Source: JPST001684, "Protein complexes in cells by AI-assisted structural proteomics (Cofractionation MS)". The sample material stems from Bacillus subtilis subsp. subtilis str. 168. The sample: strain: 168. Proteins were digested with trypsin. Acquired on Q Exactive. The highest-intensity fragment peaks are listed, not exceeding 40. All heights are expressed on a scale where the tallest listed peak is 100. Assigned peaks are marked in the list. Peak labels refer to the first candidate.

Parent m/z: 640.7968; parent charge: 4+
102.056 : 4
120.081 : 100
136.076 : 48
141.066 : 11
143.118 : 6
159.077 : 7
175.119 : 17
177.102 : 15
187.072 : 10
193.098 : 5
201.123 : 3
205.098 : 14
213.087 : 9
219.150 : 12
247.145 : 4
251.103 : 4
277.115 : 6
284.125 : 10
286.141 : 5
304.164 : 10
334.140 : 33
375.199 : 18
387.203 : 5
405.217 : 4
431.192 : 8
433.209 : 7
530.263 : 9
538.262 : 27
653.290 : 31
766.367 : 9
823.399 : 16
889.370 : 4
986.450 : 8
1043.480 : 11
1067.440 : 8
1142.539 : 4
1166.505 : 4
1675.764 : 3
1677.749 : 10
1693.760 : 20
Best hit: no reliable match